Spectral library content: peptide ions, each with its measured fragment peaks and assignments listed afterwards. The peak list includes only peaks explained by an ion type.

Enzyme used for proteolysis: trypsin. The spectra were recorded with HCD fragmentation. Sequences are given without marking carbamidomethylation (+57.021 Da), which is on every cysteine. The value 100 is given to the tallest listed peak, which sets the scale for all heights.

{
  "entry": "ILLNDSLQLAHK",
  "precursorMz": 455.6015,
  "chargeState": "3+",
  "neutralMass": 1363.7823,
  "mz": [147.11, 199.18, 227.18, 284.17, 468.30, 579.33, 596.35, 911.49, 1025.54],
  "intensity": [94, 100, 37, 32, 18, 11, 18, 24, 29],
  "label": ["y1", "a2", "b2", "y2", "y4", "y5-NH3", "y5", "y8", "y9"]
}
P(correct): 99%

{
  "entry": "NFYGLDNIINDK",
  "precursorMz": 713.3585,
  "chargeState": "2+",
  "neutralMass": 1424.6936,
  "mz": [227.18, 228.13, 234.12, 262.12, 334.18, 359.16, 376.18, 425.18, 489.27, 716.40, 831.42, 1001.53, 1146.59],
  "intensity": [7, 16, 100, 21, 37, 7, 18, 16, 17, 9, 13, 46, 6],
  "label": ["II internal", "NI internal", "a2", "b2", "YGL internal", "y3-NH3", "y3", "b3", "y4", "y6", "y7", "y9", "y10-H2O"]
}
P(correct): 99%

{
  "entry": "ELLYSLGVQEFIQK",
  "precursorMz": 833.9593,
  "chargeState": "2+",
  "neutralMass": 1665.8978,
  "mz": [215.14, 225.12, 243.13, 258.15, 338.21, 356.22, 357.18, 371.23, 388.26, 535.33, 792.43, 948.51, 1061.60, 1148.64, 1149.63, 1311.68],
  "intensity": [84, 21, 100, 19, 16, 37, 11, 16, 11, 22, 24, 66, 25, 36, 41, 19],
  "label": ["a2", "b2-H2O", "b2", "y2-NH3", "b3-H2O", "b3", "VQE internal", "y3-NH3", "y3", "y4", "y6", "y8", "y9", "y10", "y10 13C", "y11"]
}
P(correct): 99%

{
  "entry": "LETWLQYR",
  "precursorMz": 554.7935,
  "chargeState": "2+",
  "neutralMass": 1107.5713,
  "mz": [136.08, 158.09, 159.09, 175.12, 213.09, 215.14, 231.10, 242.15, 243.13, 260.14, 270.12, 288.14, 321.16, 326.17, 338.18, 424.73, 449.22, 466.24, 512.25, 562.30, 579.33, 748.38, 765.41, 866.45, 977.49, 995.50],
  "intensity": [13, 3, 16, 19, 4, 73, 3, 3, 48, 15, 4, 14, 6, 4, 14, 3, 5, 31, 4, 4, 63, 4, 49, 100, 13, 27],
  "label": ["immonium Y", "y1-NH3", "immonium W", "y1", "ET-H2O internal", "a2", "ET internal", "LQ internal", "b2", "TW-CO internal", "TW-H2O internal", "TW internal", "y2-NH3", "b3-H2O", "y2", "y6-H2O++", "y3-NH3", "y3", "b4-H2O", "y4-NH3", "y4", "y5-NH3", "y5", "y6", "y7-H2O", "y7"]
}
P(correct): 99%